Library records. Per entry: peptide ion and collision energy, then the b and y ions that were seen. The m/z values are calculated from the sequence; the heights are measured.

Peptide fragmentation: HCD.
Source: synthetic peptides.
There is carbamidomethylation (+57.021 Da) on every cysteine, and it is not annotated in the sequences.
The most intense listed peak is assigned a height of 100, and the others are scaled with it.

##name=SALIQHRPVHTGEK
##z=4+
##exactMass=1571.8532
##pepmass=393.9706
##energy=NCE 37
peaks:
147.113; 74 (y1),
159.076; 100 (b2),
272.160; 9 (b3),
276.155; 20 (y2),
333.177; 65 (y3),
384.206; 8 (y7++),
434.225; 82 (y4),
434.574; 3 (y11+++),
476.257; 4 (b13+++),
530.786; 53 (y9++),
570.325; 6 (b10++),
571.283; 30 (y5),
594.815; 32 (y10++),
650.362; 3 (b6),
651.357; 25 (y11++),
670.352; 4 (y6),
767.405; 40 (y7),
923.506; 11 (y8),
1060.565; 15 (y9)

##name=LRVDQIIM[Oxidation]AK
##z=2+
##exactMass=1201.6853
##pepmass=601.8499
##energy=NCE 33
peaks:
147.113; 42 (y1),
218.150; 34 (y2),
270.192; 5 (b2),
306.677; 6 (b5++),
363.219; 7 (b6++),
365.185; 31 (y3),
419.761; 10 (b7++),
478.269; 11 (y4),
484.288; 41 (b4),
493.279; 4 (b8++),
545.308; 3 (y9++),
591.353; 3 (y5),
612.346; 62 (b5),
719.412; 4 (y6),
725.430; 100 (b6),
834.439; 6 (y7),
838.515; 72 (b7),
933.507; 5 (y8),
985.550; 21 (b8),
1056.587; 8 (b9)

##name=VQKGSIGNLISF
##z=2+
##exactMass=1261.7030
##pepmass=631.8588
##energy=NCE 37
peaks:
166.086; 100 (y1),
228.134; 31 (b2),
253.118; 97 (y2),
392.719; 9 (b8++),
413.251; 6 (b4),
449.261; 8 (b9++),
500.283; 8 (b5),
613.367; 13 (b6),
670.388; 46 (b7),
784.431; 70 (b8),
897.515; 45 (b9),
1010.599; 4 (b10),
1035.583; 5 (y10)

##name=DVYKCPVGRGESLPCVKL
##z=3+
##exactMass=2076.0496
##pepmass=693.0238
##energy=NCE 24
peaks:
132.102; 8 (y1),
215.103; 26 (b2),
260.197; 66 (y2),
359.265; 9 (y3),
378.166; 13 (b3),
506.261; 8 (b4),
519.296; 5 (y4),
538.271; 5 (b9++),
608.329; 8 (y11++),
616.349; 19 (y5),
631.303; 8 (b11++),
666.292; 17 (b5),
674.819; 9 (b12++),
706.390; 65 (y13++),
731.361; 59 (b13++),
779.888; 5 (b14++),
786.405; 100 (y14++),
850.453; 45 (y15++),
859.903; 62 (b15++),
909.437; 79 (b16++),
931.984; 45 (y16++),
973.485; 10 (b17++)

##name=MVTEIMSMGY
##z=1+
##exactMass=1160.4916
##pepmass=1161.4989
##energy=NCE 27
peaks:
231.116; 9 (b2),
332.164; 19 (b3),
370.143; 8 (y3),
461.206; 100 (b4),
574.291; 86 (b5),
701.300; 8 (y6),
705.331; 29 (b6),
792.363; 32 (b7),
980.425; 7 (b9)

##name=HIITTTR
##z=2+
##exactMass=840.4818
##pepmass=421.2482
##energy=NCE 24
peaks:
175.119; 6 (y1),
251.150; 42 (b2),
364.234; 3 (b3),
377.214; 3 (y3),
465.282; 1 (b4),
478.262; 16 (y4),
591.346; 100 (y5),
667.377; 1 (b6),
704.430; 53 (y6)

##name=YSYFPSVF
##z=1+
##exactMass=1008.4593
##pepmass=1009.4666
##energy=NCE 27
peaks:
166.086; 2 (y1),
251.103; 6 (b2),
265.155; 13 (y2),
352.187; 3 (y3),
414.166; 21 (b3),
449.239; 100 (y4),
561.234; 7 (b4),
596.308; 20 (y5),
658.287; 2 (b5),
745.319; 2 (b6),
759.371; 1 (y6),
844.388; 6 (b7)

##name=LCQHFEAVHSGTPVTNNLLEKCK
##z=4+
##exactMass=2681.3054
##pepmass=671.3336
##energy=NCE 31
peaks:
147.113; 100 (y1),
274.122; 24 (b2),
307.143; 65 (y2),
435.238; 33 (y3),
539.240; 25 (b4),
560.295; 23 (y9++),
561.761; 17 (b9++),
564.281; 71 (y4),
566.626; 25 (y15+++),
605.277; 32 (b10++),
658.356; 55 (y11++),
677.365; 87 (y5),
684.312; 63 (b12++),
686.308; 16 (b5),
737.390; 20 (y13++),
780.906; 31 (y14++),
782.372; 64 (b14++),
832.896; 19 (b15++),
849.436; 28 (y15++),
886.388; 40 (b7),
889.918; 26 (b16++),
904.492; 28 (y7),
946.939; 20 (b17++),
985.456; 36 (b8),
1018.535; 26 (y8),
1119.583; 21 (y9)

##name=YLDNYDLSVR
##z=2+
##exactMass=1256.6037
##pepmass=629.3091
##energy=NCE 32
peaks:
175.119; 7 (y1),
274.187; 3 (y2),
277.155; 14 (b2),
361.219; 11 (y3),
376.701; 1 (y6++),
392.182; 7 (b3),
474.303; 21 (y4),
506.225; 2 (b4),
547.777; 1 (y9++),
589.330; 25 (y5),
669.288; 1 (b5),
752.394; 18 (y6),
784.315; 1 (b6),
866.437; 27 (y7),
981.464; 100 (y8),
1094.548; 15 (y9)

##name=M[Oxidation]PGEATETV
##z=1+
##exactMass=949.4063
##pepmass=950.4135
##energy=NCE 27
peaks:
245.095; 28 (b2),
431.159; 88 (b4),
502.197; 87 (b5),
603.244; 56 (b6),
732.287; 100 (b7),
803.378; 39 (y8),
833.335; 57 (b8)

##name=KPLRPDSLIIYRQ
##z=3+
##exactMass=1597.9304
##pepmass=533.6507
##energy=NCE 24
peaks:
147.076; 3 (y1),
226.155; 1 (b2),
248.174; 1 (b4++),
290.166; 3 (y4++),
303.178; 1 (y2),
346.708; 4 (y5++),
354.214; 11 (b6++),
397.730; 1 (b7++),
446.766; 1 (y7++),
454.272; 12 (b8++),
466.241; 11 (y3),
495.340; 1 (b4),
510.814; 20 (b9++),
552.806; 1 (y9++),
567.356; 6 (b10++),
579.325; 21 (y4),
630.857; 1 (y10++),
648.887; 1 (b11++),
687.399; 7 (y11++),
692.409; 7 (y5),
707.420; 1 (b6),
726.938; 1 (b12++),
735.925; 100 (y12++),
805.493; 1 (y6),
892.525; 5 (y7),
907.536; 3 (b8),
1020.620; 1 (b9)

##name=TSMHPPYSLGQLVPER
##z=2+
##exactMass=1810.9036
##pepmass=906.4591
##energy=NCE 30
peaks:
175.119; 5 (y1),
401.214; 18 (y3),
457.186; 53 (b4),
554.239; 4 (b5),
629.843; 3 (y11++),
678.370; 94 (y12++),
746.899; 13 (y13++),
798.447; 8 (y7),
998.563; 4 (y9),
1258.679; 23 (y11),
1355.732; 100 (y12),
1411.704; 4 (b13)